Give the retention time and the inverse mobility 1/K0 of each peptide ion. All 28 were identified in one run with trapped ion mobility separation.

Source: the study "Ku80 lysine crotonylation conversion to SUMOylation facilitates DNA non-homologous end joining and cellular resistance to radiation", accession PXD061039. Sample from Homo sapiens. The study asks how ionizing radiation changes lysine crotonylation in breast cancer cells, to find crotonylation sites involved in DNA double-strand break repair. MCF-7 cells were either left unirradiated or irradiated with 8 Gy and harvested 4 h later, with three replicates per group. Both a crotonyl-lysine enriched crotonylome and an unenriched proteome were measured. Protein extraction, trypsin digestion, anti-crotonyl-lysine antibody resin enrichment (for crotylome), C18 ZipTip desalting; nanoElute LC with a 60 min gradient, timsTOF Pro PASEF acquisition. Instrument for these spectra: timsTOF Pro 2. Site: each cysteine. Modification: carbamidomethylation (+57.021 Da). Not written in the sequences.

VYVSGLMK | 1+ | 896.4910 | 22.8 min | 1.193
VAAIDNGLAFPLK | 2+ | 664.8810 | 54.5 min | 0.981
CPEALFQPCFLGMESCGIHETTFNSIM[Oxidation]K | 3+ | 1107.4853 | 74.8 min | 1.120
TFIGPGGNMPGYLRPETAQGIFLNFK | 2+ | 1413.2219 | 76.3 min | 1.357
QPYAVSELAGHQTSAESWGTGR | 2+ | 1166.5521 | 33.3 min | 1.290
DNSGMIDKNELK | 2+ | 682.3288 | 11.3 min | 1.002
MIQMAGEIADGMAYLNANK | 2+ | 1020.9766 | 68.6 min | 1.171
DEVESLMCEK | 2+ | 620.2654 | 29.0 min | 0.927
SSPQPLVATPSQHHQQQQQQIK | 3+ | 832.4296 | 7.7 min | 0.968
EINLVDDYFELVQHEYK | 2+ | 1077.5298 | 78.4 min | 1.262
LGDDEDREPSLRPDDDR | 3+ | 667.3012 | 11.7 min | 0.842
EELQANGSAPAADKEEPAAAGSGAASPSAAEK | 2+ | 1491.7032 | 15.2 min | 1.328
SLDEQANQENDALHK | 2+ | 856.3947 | 8.3 min | 1.104
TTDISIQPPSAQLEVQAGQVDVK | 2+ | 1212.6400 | 54.6 min | 1.304
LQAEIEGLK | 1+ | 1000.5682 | 23.8 min | 1.152
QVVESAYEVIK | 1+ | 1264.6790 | 30.3 min | 0.876
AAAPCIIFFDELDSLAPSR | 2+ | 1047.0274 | 85.0 min | 1.234
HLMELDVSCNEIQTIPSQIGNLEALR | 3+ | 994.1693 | 76.7 min | 1.041
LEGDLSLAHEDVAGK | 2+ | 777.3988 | 24.7 min | 1.055
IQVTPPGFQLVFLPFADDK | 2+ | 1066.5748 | 86.8 min | 1.231
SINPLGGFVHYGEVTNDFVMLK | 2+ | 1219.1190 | 77.1 min | 1.321
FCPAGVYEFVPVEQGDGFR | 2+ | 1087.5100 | 68.5 min | 1.236
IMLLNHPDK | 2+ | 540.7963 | 14.3 min | 0.888
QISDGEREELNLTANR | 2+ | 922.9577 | 20.6 min | 1.140
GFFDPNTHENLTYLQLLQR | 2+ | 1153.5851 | 70.3 min | 1.276
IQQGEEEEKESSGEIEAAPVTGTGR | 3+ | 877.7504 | 17.5 min | 0.961
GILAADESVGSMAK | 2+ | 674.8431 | 32.0 min | 0.968
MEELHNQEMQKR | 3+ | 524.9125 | 5.3 min | 0.815